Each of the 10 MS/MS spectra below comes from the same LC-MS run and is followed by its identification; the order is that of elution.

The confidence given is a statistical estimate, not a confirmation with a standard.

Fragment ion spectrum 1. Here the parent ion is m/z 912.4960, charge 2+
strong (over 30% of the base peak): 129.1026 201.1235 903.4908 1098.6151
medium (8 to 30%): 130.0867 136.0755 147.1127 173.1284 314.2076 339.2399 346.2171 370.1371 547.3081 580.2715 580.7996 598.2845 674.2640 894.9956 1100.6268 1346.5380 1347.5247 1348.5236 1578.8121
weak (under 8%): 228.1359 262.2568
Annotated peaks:
147.1127 → y(1) +K
547.3081 → y(5)
1098.6151 → y(11)
598.2845 → b(6)
1578.8121 → b(16)
129.1026 → y(1)-18
130.0867 → y(1)-17
370.1371 → b(4)-18
580.2715 → b(6)-18
903.4908 → prec-18^2
173.1284 → int(TV-28)
201.1235 → int(TV)
228.1359 → int(VQ)
339.2399 → int(PLK)
Sequence: ENSGPLKPGVQAVEATVK
P(correct): 90%
Intensity explained: 71% | Protein: Stress-related protein (LOC101250630, A0A3Q7I6U3)

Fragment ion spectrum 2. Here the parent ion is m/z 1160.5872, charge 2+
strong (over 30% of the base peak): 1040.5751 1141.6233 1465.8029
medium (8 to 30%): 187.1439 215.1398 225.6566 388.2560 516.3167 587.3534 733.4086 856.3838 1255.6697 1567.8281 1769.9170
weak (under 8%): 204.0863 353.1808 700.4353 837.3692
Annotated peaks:
388.2560 → y(4)
516.3167 → y(5) +Q
587.3534 → y(6) +A
700.4353 → y(7) +L
1040.5751 → y(10) +PQD
1141.6233 → y(11) +T
1255.6697 → y(12) +N
1465.8029 → y(14) +PI
733.4086 → y(14)^2
215.1398 → b(2) +TL
837.3692 → b(8)-18
187.1439 → a(2)
Sequence: TLSSYSDTPINTPQDLAQAAVK
P(correct): 90%
Intensity explained: 86% | Protein: Pectinesterase inhibitor domain-containing protein (LOC101244503, A0A3Q7H9C7)

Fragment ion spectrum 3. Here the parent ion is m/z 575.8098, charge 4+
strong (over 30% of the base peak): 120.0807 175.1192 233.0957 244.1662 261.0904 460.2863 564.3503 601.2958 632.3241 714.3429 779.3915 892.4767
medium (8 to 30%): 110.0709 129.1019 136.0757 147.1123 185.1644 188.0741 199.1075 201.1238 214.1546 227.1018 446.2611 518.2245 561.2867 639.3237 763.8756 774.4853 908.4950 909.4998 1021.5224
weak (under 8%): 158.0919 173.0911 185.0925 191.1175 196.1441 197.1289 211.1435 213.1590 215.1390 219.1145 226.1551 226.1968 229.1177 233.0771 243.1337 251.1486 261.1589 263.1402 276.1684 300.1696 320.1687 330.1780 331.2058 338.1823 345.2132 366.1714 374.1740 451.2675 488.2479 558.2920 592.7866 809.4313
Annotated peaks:
175.1192 → y(1) +R
488.2479 → y(8)^2
601.2958 → y(10)^2 +PE
714.3429 → y(12)^2 +PE
763.8756 → y(13)^2 +V
251.1486 → b(2) +LH
338.1823 → b(3) +S
451.2675 → b(4) +L
564.3503 → b(5) +I
331.2058 → b(6)^2 +P
774.4853 → b(7) +I
158.0919 → y(1)-17
592.7866 → y(10)-17^2
320.1687 → b(3)-18
110.0709 → imm(H)
Sequence: LHSLIPIVPEPELDRETGER
P(correct): 99%
Intensity explained: 30% | Protein: Response to dessication 2 (Rd2, K4B3I4)

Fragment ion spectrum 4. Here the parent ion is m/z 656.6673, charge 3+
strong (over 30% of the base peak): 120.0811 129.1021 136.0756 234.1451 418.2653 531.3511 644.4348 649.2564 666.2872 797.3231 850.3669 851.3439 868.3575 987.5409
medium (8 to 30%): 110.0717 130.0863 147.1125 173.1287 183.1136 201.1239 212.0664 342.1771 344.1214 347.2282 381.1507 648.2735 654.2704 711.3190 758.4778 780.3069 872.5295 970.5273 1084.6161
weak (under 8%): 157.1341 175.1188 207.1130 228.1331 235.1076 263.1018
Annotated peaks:
147.1125 → y(1) +K
234.1451 → y(2) +S
347.2282 → y(3) +L
418.2653 → y(4) +A
531.3511 → y(5) +I
644.4348 → y(6) +L
758.4778 → y(7) +N
872.5295 → y(8) +N
987.5409 → y(9) +D
381.1507 → b(3) +QDH
666.2872 → b(6) +GLD
797.3231 → b(7) +M
868.3575 → b(8) +A
129.1021 → y(1)-18
130.0863 → y(1)-17
201.1239 → y(4)-17^2
970.5273 → y(9)-17
648.2735 → b(6)-18
649.2564 → b(6)-17
780.3069 → b(7)-17
851.3439 → b(8)-17
654.2704 → b(12)-17^2
228.1331 → int(NL)
342.1771 → int(NNL)
344.1214 → int(DNN)
110.0717 → imm(H)
Sequence: QDHGLDMALDNNLIALSK
P(correct): 99%
Intensity explained: 78% | Protein: glutamate synthase (NADH) (LOC101254281, A0A3Q7FKX4)

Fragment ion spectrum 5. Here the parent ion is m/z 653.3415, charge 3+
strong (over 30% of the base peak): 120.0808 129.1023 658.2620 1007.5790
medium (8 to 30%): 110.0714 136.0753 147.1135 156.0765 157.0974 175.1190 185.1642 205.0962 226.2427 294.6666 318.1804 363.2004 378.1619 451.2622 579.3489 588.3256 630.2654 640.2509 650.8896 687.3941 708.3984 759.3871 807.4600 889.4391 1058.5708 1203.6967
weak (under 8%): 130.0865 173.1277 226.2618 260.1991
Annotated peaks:
147.1135 → y(1) +K
579.3489 → y(5)
708.3984 → y(6) +E
807.4600 → y(7) +V
1007.5790 → y(9) +SL
1203.6967 → y(11) +PV
650.8896 → y(12)^2 +P
658.2620 → b(8)
129.1023 → y(1)-18
130.0865 → y(1)-17
640.2509 → b(8)-18
630.2654 → a(8)
120.0808 → imm(F)
Sequence: C(+57.02)PSGAGGAPPVSLVEFTIAK
P(correct): 90%
Intensity explained: 58% | Protein: Pathogenesis-related protein 5-like (A0A3Q7H2L1)

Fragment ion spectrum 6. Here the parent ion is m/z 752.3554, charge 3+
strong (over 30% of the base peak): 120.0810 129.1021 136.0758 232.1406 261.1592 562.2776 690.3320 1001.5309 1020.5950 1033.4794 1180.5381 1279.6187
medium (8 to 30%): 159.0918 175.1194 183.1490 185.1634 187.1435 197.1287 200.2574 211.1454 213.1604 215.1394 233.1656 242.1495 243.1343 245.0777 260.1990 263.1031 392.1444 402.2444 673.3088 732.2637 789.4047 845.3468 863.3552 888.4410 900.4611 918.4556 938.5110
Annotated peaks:
175.1194 → y(1) +R
232.1406 → y(2) +G
402.2444 → y(4) +GL
562.2776 → y(5) +C(+57.02)
690.3320 → y(6) +Q
789.4047 → y(7) +V
918.4556 → y(8) +E
1033.4794 → y(9) +D
1180.5381 → y(10) +F
1279.6187 → y(11) +V
863.3552 → b(9)
673.3088 → y(6)-17
732.2637 → b(8)-18
845.3468 → b(9)-18
185.1634 → int(LV-28)
213.1604 → int(LV)
245.0777 → int(DE)
263.1031 → int(FD)
392.1444 → int(FDE)
120.0810 → imm(F)
Sequence: TAC(+57.02)DSAGSLLVFDEVQC(+57.02)GLGR
P(correct): 99%
Intensity explained: 64% | Protein: acetylornithine transaminase (NAOAT, A0A0G2SJJ3)

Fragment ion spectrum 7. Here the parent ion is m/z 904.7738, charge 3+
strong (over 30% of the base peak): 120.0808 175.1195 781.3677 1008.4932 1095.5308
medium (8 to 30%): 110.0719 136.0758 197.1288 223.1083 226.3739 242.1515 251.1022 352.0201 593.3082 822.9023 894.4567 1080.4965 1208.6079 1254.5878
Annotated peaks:
175.1195 → y(1) +R
593.3082 → y(5)
781.3677 → y(7) +GM
894.4567 → y(8) +L
1008.4932 → y(9) +N
1095.5308 → y(10) +S
1208.6079 → y(11) +L
242.1515 → b(2) +QL
1080.4965 → b(9)-18
110.0719 → imm(H)
120.0808 → imm(F)
136.0758 → imm(Y)
Sequence: QLQPHEYTTGTFTLSNLGMFGVDR
P(correct): 90%
Intensity explained: 80% | Protein: Dihydrolipoamide acetyltransferase component of pyruvate dehydrogenase complex (A0A3Q7IT31)

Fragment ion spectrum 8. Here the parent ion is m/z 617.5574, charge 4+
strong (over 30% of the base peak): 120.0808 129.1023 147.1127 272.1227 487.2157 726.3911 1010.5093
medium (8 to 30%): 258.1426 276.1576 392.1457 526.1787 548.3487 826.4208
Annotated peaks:
147.1127 → y(1) +K
276.1576 → y(2) +E
1010.5093 → y(8)
726.3911 → y(12)^2
826.4208 → y(14)^2 +EA
487.2157 → b(5)
129.1023 → y(1)-18
258.1426 → y(2)-18
272.1227 → int(EAA)
Sequence: GKDADISEEAAEIKDYIETLEK
P(correct): 90%
Intensity explained: 75%

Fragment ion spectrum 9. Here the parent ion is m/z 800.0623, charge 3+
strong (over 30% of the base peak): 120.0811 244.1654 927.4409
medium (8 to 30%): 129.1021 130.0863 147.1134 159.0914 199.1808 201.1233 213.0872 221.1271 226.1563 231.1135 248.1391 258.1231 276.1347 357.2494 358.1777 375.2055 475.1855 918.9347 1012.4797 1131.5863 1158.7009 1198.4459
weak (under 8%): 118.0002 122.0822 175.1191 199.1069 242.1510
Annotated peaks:
147.1134 → y(1) +K
244.1654 → y(2) +P
357.2494 → y(3) +L
927.4409 → y(15)^2
1012.4797 → y(17)^2 +VA
276.1347 → b(2) +QF
375.2055 → b(3) +V
129.1021 → y(1)-18
130.0863 → y(1)-17
226.1563 → y(2)-18
918.9347 → y(15)-17^2
258.1231 → b(2)-18
358.1777 → b(3)-17
248.1391 → a(2)
213.0872 → int(PD)
475.1855 → int(PDFD)
120.0811 → imm(F)
159.0914 → imm(W)
Sequence: QFVVAPDFDENDVEHWLLPK
P(correct): 90%
Intensity explained: 77% | Protein: Glycylpeptide N-tetradecanoyltransferase (A0A3Q7FXI3)

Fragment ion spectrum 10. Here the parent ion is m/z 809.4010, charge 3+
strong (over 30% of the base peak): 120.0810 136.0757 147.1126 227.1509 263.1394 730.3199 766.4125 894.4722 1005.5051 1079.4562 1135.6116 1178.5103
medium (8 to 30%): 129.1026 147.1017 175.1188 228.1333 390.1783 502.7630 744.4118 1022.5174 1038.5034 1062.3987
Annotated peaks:
147.1126 → y(1) +K
766.4125 → y(6)
894.4722 → y(7) +Q
1022.5174 → y(8) +Q
1135.6116 → y(9) +I
390.1783 → b(3) +QFN
730.3199 → b(6) +PDQ
1079.4562 → b(9) +YAD
1178.5103 → b(10) +V
129.1026 → y(1)-18
1005.5051 → y(8)-17
502.7630 → y(8)-18^2
1062.3987 → b(9)-17
120.0810 → imm(F)
136.0757 → imm(Y)
Sequence: QFNPDQYADVLIQQYSQQLK
P(correct): 90%
Intensity explained: 71% | Protein: Uncharacterized protein (A0A3Q7F2I8)

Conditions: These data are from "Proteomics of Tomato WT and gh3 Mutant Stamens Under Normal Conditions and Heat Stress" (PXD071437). The biological material was derived from Solanum lycopersicum. Proteomes of tomato Micro-Tom wild type and gh3 mutant stamens are compared. Stamens from 10 mm buds were sampled under normal conditions and after 5 days of heat stress. The design tests genotype and heat effects. Experimental condition: strain: Micro-Tom; material: stamens from 10 mm floral buds. Protein digestion was performed with trypsin. MS used: Q Exactive.